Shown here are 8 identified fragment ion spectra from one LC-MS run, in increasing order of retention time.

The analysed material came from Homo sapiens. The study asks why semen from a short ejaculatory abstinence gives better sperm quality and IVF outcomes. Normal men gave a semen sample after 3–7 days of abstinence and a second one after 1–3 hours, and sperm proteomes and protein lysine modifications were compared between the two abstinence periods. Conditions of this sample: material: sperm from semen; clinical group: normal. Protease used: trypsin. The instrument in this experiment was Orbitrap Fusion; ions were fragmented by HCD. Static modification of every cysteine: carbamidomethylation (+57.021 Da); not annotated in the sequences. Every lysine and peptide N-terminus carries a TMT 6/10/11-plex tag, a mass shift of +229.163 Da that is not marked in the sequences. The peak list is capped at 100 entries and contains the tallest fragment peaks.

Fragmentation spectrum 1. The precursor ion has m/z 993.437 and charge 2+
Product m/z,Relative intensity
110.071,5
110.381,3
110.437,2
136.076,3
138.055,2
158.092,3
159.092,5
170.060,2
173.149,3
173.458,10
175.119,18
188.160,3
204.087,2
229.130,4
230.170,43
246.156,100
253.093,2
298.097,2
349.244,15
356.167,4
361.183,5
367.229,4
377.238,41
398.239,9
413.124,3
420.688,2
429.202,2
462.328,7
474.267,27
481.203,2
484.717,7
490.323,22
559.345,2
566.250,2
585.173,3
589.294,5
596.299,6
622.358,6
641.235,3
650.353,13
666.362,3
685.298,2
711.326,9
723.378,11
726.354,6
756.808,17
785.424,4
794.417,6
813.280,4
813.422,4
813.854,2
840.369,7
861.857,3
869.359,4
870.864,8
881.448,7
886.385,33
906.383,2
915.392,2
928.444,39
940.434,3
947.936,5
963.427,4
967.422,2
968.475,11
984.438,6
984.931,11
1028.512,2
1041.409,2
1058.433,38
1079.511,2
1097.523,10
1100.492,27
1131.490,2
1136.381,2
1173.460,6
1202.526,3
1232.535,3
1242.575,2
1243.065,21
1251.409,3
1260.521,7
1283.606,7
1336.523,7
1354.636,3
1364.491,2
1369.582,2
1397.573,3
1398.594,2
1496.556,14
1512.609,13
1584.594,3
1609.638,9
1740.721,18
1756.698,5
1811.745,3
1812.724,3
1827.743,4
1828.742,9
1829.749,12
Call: FICYDGDCHDLDAR (99%)
Backbone bonds with an ion: 12 of 13
Fragment assignments: 110.071: immonium H | 136.076: immonium Y | 158.092: y1-NH3 | 175.119: y1 | 229.130: y2-NH3 | 230.170: whole tag | 246.156: y2 | 253.093: internal HD | 298.097: internal CH | 349.244: a1 | 361.183: y3 | 377.238: b1 | 413.124: internal DCH | 462.328: a2 | 474.267: y4 | 481.203: internal HDLD | 490.323: b2 | 589.294: y5 | 622.358: a3 | 650.353: b3 | 726.354: y6 | 756.808: b10++ | 785.424: a4 | 813.422: b4 | 861.857: b12-H2O++ | 869.359: y7-NH3 | 870.864: b12++ | 886.385: y7 | 906.383: b13++ | 928.444: b5 | 984.438: prec-H2O++ | 984.931: prec-NH3++ | 1041.409: y9-NH3 | 1058.433: y9 | 1100.492: b7 | 1173.460: y10 | 1232.535: a8 | 1260.521: b8 | 1336.523: y11 | 1369.582: a9 | 1397.573: b9 | 1496.556: y12 | 1512.609: b10 | 1609.638: y13 | 1740.721: b12 | 1811.745: b13

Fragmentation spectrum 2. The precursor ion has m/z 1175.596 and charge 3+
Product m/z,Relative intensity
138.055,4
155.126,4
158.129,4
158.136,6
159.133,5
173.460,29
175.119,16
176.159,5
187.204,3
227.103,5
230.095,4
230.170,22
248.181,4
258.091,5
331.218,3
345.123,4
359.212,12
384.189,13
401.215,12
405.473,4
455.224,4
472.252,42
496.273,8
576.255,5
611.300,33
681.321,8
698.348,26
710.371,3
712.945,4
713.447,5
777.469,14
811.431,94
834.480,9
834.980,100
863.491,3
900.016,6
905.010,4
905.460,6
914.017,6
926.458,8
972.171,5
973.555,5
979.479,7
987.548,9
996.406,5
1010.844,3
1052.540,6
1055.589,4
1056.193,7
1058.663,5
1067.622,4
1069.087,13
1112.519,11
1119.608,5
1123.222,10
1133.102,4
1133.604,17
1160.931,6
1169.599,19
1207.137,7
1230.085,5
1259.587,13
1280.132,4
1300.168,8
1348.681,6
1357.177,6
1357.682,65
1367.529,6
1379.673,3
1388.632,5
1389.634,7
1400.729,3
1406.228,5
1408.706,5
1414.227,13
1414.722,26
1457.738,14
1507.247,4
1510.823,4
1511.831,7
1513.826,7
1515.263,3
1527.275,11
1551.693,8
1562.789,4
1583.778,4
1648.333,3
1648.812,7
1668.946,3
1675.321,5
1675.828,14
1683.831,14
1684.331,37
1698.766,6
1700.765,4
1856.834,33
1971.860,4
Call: EHDVKKEDGTFYEFGEDIPEAPER (99%)
Backbone bonds with an ion: 20 of 23
Fragment assignments: 175.119: y1 | 227.103: internal PE | 230.170: whole tag | 331.218: a1 | 359.212: b1 | 384.189: y3-NH3 | 401.215: y3 | 455.224: y4-NH3 | 472.252: y4 | 496.273: b2 | 611.300: b3 | 681.321: y6-NH3 | 698.348: y6 | 710.371: b4 | 712.945: b6++ | 713.447: b6++ M+1 | 777.469: b7++ | 811.431: y7 | 834.980: b8++ | 863.491: b9++ | 905.010: b10-H2O++ | 914.017: b10++ | 926.458: y8 | 972.171: y21+++ | 987.548: b11++ | 1056.193: y23+++ | 1067.622: b5 | 1069.087: b12++ | 1112.519: y10 | 1133.604: b13++ | 1169.599: prec-H2O+++ | 1207.137: b14++ | 1259.587: y11 | 1300.168: b16++ | 1348.681: b17-H2O++ | 1357.682: b17++ | 1388.632: y12 | 1389.634: y12 M+1 | 1414.227: b18++ | 1414.722: b18++ M+1 | 1457.738: y21++ | 1515.263: y22++ | 1527.275: b20++ | 1551.693: y13 | 1562.789: b21++ | 1583.778: y23++ | 1668.946: b8 | 1675.828: b23++ | 1698.766: y14 | 1856.834: y16 | 1971.860: y17

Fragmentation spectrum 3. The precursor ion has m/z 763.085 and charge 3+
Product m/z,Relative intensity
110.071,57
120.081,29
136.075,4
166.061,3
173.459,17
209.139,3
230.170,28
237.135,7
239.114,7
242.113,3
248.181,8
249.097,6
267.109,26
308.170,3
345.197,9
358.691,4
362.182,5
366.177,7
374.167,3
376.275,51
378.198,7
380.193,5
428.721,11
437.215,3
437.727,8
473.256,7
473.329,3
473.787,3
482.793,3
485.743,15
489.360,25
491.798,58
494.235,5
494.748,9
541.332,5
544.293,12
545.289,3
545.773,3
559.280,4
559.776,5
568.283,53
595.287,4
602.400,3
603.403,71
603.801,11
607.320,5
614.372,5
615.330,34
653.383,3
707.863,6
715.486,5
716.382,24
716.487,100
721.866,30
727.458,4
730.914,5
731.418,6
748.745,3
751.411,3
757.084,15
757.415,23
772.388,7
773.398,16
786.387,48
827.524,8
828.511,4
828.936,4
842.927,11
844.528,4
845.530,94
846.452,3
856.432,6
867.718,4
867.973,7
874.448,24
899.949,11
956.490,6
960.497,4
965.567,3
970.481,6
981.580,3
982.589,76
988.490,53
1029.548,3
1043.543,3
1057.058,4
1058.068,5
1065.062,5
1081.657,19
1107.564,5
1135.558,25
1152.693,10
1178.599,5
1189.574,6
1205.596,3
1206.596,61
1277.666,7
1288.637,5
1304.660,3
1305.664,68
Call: DQAATGTNFAVHEINIK (99%)
Backbone bonds with an ion: 16 of 16
Fragment assignments: 110.071: immonium H | 120.081: immonium F | 209.139: internal VH-CO | 230.170: whole tag | 237.135: internal VH | 239.114: internal HE-CO | 249.097: internal HE-H2O | 267.109: internal HE | 308.170: internal AVH | 345.197: b1 | 362.182: internal HEI-H2O | 366.177: internal VHE | 374.167: internal TGTN | 376.275: y1 | 380.193: internal HEI | 437.215: internal AVHE | 473.256: b2 | 482.793: y6-H2O++ | 489.360: y2 | 491.798: y6++ | 494.235: internal HEIN | 541.332: y7++ | 544.293: b3 | 603.403: y3 | 615.330: b4 | 716.382: b5 | 716.487: y4 | 721.866: b12++ | 757.084: prec-H2O+++ | 757.415: prec-NH3+++ | 773.398: b6 | 786.387: b13++ | 827.524: y5-H2O | 828.511: y5-NH3 | 842.927: b14++ | 845.530: y5 | 846.452: a7 | 856.432: b7-H2O | 874.448: b7 | 899.949: b15++ | 956.490: b16++ | 960.497: a8 | 965.567: y6-NH3 | 970.481: b8-H2O | 982.589: y6 | 988.490: b8 | 1081.657: y7 | 1107.564: a9 | 1135.558: b9 | 1152.693: y8 | 1178.599: a10 | 1189.574: b10-NH3 | 1206.596: b10 | 1277.666: a11 | 1288.637: b11-NH3 | 1305.664: b11

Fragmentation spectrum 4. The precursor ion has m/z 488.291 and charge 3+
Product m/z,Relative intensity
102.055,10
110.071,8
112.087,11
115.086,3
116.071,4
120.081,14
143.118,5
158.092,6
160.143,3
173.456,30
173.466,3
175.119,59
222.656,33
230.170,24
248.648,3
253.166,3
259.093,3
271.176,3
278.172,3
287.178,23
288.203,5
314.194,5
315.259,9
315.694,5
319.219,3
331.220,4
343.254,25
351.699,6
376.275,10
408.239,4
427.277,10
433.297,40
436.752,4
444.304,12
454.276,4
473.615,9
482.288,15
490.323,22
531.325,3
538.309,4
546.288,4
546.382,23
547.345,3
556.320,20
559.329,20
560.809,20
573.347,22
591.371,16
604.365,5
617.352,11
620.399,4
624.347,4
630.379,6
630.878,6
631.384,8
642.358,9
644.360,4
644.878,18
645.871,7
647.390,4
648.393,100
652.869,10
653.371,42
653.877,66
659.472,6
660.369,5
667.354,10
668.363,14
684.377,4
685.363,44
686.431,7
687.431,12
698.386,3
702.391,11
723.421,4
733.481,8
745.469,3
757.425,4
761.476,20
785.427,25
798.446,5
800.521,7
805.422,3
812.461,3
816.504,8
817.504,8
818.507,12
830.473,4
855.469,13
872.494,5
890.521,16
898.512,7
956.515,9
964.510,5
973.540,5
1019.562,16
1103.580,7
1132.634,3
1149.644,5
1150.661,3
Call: LFTGIEELRR (99%)
Backbone bonds with an ion: 9 of 9
Fragment assignments: 102.055: immonium E | 112.087: immonium R-NH3 | 120.081: immonium F | 158.092: y1-NH3 | 175.119: y1 | 222.656: y3++ | 230.170: whole tag | 259.093: internal EE | 278.172: y4-H2O++ | 287.178: y4++ | 314.194: y2-NH3 | 315.259: a1 | 331.220: y2 | 343.254: b1 | 351.699: y5++ | 408.239: y6++ | 427.277: y3-NH3 | 436.752: y7++ | 444.304: y3 | 482.288: prec-H2O+++ | 490.323: b2 | 556.320: y4-NH3 | 560.809: y9++ | 573.347: y4 | 591.371: b3 | 620.399: a4 | 630.379: b4-H2O | 644.878: b9++ | 648.393: b4 | 684.377: y5-H2O | 685.363: y5-NH3 | 702.391: y5 | 733.481: a5 | 761.476: b5 | 798.446: y6-NH3 | 855.469: y7-NH3 | 872.494: y7 | 890.521: b6 | 956.515: y8-NH3 | 973.540: y8 | 1019.562: b7 | 1103.580: y9-NH3

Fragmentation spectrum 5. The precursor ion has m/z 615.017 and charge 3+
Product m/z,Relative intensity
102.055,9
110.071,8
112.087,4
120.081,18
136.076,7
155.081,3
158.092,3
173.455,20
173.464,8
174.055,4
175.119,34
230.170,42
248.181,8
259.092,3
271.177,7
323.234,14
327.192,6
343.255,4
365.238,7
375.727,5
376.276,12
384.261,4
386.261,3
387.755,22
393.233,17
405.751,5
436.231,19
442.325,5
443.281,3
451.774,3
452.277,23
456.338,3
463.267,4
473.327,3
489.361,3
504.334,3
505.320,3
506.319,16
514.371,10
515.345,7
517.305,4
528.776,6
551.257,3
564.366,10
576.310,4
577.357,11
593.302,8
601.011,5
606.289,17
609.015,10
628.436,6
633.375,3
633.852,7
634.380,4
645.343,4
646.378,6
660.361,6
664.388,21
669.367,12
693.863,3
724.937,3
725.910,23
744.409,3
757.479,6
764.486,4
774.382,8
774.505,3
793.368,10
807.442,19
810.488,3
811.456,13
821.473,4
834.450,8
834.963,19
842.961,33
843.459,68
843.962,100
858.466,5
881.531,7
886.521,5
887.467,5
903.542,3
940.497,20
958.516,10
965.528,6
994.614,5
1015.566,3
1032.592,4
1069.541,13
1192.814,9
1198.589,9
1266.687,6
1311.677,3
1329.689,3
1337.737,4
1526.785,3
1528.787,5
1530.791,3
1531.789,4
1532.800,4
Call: YLASFEEELKR (99%)
Backbone bonds with an ion: 10 of 10
Fragment assignments: 102.055: immonium E | 112.087: immonium R-NH3 | 120.081: immonium F | 136.076: immonium Y | 158.092: y1-NH3 | 175.119: y1 | 230.170: whole tag | 323.234: y3++ | 365.238: a1 | 387.755: y4++ | 393.233: b1 | 452.277: y5++ | 506.319: b2 | 514.371: y2-H2O | 515.345: y2-NH3 | 577.357: b3 | 609.015: prec-H2O+++ | 628.436: y3-NH3 | 633.852: y8++ | 646.378: b4-H2O | 660.361: y9-H2O++ | 664.388: b4 | 669.367: y9++ | 725.910: y10++ | 757.479: y4-NH3 | 774.505: y4 | 811.456: b5 | 834.963: b10++ | 886.521: y5-NH3 | 903.542: y5 | 940.497: b6 | 1015.566: y6-NH3 | 1032.592: y6 | 1069.541: b7 | 1198.589: b8 | 1266.687: y8 | 1311.677: b9 | 1337.737: y9

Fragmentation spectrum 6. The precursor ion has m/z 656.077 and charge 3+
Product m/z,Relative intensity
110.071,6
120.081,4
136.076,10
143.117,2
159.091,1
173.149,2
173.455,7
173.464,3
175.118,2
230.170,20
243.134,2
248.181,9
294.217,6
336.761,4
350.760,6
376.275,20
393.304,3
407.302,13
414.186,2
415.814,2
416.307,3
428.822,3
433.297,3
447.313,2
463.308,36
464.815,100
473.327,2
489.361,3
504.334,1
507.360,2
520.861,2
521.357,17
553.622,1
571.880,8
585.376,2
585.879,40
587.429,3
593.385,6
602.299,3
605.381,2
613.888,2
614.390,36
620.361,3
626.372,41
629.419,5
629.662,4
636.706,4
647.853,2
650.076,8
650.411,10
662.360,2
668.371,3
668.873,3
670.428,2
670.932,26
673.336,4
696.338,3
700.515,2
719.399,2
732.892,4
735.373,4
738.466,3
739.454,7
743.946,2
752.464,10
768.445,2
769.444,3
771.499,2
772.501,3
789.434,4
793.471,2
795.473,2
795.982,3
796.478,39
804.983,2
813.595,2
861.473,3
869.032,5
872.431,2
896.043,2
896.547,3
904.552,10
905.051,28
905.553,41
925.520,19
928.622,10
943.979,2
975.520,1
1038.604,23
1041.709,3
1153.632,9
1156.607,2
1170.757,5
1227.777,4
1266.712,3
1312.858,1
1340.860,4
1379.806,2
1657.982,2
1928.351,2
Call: KLLDIEGLYSK (99%)
Backbone bonds with an ion: 10 of 10
Fragment assignments: 136.076: immonium Y | 230.170: whole tag | 243.134: internal IE | 294.217: b1++ | 350.760: b2++ | 376.275: y1 | 407.302: b3++ | 463.308: y2 | 464.815: b4++ | 521.357: b5++ | 585.879: b6++ | 587.429: b1 | 605.381: b7-H2O++ | 614.390: b7++ | 626.372: y3 | 650.076: prec-H2O+++ | 650.411: prec-H2O+++ M+1 | 670.932: b8++ | 700.515: b2 | 739.454: y4 | 743.946: b9-NH3++ | 752.464: b9++ | 795.982: b10++ | 796.478: y5 | 813.595: b3 | 925.520: y6 | 928.622: b4 | 1038.604: y7 | 1041.709: b5 | 1153.632: y8 | 1170.757: b6 | 1227.777: b7 | 1266.712: y9 | 1312.858: a8 | 1340.860: b8 | 1379.806: y10

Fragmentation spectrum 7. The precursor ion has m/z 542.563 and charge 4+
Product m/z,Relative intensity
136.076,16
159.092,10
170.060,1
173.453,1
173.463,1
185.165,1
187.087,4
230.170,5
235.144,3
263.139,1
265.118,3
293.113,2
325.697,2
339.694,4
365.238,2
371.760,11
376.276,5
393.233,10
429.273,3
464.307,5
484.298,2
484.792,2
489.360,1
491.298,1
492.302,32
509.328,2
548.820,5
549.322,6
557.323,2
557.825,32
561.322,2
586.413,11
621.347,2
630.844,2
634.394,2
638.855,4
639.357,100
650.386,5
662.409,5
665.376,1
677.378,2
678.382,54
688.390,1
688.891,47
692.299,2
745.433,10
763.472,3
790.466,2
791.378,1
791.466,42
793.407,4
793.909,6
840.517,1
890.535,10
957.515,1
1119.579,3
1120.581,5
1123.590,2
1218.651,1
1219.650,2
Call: YVWLVYEQDRPLK (99%)
Backbone bonds with an ion: 11 of 12
Fragment assignments: 136.076: immonium Y | 159.092: immonium W | 230.170: whole tag | 235.144: internal VY-CO | 263.139: internal VY | 265.118: internal YE-CO | 293.113: internal YE | 365.238: a1 | 371.760: y4++ | 376.276: y1 | 393.233: b1 | 429.273: y5++ | 464.307: a2 | 484.298: y6-H2O++ | 484.792: y6-NH3++ | 489.360: y2 | 492.302: b2 | 548.820: y7-H2O++ | 549.322: y7-H2O++ M+1 | 557.825: y7++ | 586.413: y3 | 630.844: y8-NH3++ | 639.357: y8++ | 650.386: a3 | 678.382: b3 | 688.891: y9++ | 745.433: y10++ | 763.472: a4 | 791.466: b4 | 840.517: y5-NH3 | 890.535: b5

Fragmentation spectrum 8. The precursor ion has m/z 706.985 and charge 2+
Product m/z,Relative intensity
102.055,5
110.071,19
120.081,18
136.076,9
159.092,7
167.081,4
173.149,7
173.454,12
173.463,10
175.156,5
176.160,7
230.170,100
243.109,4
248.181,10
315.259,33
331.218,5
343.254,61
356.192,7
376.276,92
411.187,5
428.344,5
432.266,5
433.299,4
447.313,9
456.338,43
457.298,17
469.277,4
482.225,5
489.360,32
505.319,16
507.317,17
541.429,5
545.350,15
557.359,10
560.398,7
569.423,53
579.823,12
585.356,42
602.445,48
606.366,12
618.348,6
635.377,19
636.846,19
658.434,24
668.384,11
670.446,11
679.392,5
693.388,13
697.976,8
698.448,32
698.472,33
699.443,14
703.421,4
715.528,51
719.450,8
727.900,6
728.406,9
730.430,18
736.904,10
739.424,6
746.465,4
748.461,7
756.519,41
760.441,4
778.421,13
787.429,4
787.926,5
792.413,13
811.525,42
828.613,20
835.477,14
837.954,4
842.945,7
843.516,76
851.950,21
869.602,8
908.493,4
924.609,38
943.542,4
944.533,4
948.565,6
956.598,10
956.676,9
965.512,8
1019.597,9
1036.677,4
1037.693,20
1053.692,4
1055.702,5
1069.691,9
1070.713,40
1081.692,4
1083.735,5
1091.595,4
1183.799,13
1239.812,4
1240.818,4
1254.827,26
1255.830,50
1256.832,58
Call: INQIILLK (99%)
Backbone bonds with an ion: 7 of 7
Fragment assignments: 230.170: whole tag | 315.259: a1 | 343.254: b1 | 356.192: internal NQI | 376.276: y1 | 457.298: b2 | 469.277: internal NQII | 489.360: y2 | 557.359: a3 | 585.356: b3 | 602.445: y3 | 697.976: prec-H2O++ | 698.472: prec-NH3++ | 715.528: y4 | 811.525: b5 | 828.613: y5 | 924.609: b6 | 956.676: y6 | 1037.693: b7 | 1053.692: y7-NH3 | 1070.713: y7